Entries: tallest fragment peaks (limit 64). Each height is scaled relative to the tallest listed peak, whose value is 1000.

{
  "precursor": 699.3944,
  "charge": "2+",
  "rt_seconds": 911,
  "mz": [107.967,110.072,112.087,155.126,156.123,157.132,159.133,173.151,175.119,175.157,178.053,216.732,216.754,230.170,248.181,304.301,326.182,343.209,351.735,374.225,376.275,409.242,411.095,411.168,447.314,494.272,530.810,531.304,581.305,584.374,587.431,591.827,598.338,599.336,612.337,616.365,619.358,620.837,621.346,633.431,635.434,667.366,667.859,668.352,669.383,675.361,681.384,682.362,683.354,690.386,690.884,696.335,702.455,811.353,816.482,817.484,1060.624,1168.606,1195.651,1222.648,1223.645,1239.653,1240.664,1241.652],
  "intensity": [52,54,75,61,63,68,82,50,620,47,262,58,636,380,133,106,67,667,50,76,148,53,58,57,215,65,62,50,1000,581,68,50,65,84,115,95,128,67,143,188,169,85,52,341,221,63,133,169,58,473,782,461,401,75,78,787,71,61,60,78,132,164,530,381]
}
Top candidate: [+229.1629]-K[+229.1629]DDSVGYR (prob. 99%)
Modifications: a TMT 6/10/11-plex tag on the N-terminus and a TMT 6/10/11-plex tag on K1 | Formula: C55[13C]8H102N14[15N]2O19 | Precursor error: +1.9 ppm | Backbone bonds with an ion: 6 of 7 | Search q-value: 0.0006 | Protein match: ER membrane protein complex subunit 1 (Emc1, A0A8I5ZYA8) | Location: 413-420 | Precursor neutral mass: 1396.774 Da | Residues whose order the peaks leave open: V5-G6
Peak annotations: Imm-R-NH3 at 112.087 | y(1) at 175.119 | intact tag at 230.170 | y(4) at 494.272 | b(6)²⁺ at 530.810 | y(5) at 581.305 | b(1) at 587.431 | b(7)²⁺ at 612.337 | precursor-H2O²⁺ at 690.386 | precursor-NH3²⁺ at 690.884 | y(6) at 696.335 | b(2) at 702.455 | y(7) at 811.353 | b(3) at 817.484 | b(6) at 1060.624

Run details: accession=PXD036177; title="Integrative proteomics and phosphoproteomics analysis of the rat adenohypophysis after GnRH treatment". Organism(s): Rattus norvegicus. Protease for the digest: trypsin. Instrument and fragmentation method: Q Exactive HF, HCD.